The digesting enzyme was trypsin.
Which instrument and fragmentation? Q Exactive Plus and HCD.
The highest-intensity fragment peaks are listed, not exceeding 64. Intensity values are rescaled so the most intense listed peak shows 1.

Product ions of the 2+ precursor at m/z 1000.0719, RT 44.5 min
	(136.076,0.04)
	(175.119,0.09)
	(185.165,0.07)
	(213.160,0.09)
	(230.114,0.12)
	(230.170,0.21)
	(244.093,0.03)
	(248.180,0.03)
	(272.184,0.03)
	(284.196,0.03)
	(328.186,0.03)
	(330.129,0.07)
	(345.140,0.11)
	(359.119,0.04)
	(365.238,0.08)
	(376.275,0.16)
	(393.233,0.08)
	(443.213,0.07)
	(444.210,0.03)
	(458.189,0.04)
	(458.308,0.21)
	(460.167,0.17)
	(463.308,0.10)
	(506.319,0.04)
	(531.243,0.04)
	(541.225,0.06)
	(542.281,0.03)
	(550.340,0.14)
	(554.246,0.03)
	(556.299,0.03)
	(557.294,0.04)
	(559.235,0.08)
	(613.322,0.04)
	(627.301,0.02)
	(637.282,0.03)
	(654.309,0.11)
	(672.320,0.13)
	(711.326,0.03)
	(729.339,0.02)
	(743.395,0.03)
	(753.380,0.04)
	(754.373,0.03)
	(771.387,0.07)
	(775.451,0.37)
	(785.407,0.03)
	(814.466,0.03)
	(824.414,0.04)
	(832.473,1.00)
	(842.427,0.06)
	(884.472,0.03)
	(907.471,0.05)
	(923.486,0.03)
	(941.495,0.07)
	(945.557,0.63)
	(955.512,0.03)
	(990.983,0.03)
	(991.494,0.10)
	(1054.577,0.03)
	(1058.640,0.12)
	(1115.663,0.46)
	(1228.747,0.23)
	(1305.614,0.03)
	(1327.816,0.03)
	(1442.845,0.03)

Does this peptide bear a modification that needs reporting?
Yes, it bears a TMT 6/10/11-plex tag on K17.

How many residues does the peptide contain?
17 residues in total.

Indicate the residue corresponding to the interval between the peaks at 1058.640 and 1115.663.
The residue matching the gap of 57.023 is glycine (G), residue mass 57.021.

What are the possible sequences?
LVTQDDVLGIIGPQSSK[TMT6plex]
Certainty: 99%

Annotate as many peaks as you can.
{"y1": 376.28, "y2": 463.31, "y3": 550.34, "y5": 775.45, "y6": 832.47, "y7": 945.56, "y8": 1058.64, "y9": 1115.66, "y10": 1228.75, "y11": 1327.82, "y12": 1442.85, "b2": 213.16, "b5": 557.29, "b6": 672.32, "b7": 771.39, "b8": 884.47, "b9": 941.50, "b10": 1054.58, "y6-18": 814.47, "b6-18": 654.31, "b7-18": 753.38, "b9-18": 923.49, "a2": 185.17, "a7": 743.40, "internal-TQ": 230.11, "internal-QD": 244.09, "internal-LGI": 284.20, "internal-DVL": 328.19, "internal-DDV": 330.13, "internal-TQD": 345.14, "internal-QDD": 359.12, "internal-DDVL": 443.21, "internal-VTQD": 444.21, "internal-QDDV": 458.19, "internal-TQDD": 460.17, "tag ion": 230.17}

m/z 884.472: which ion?
At m/z 884.472 the ion is b8, which denotes the first 8 residues (LVTQDDVL), charge 1+.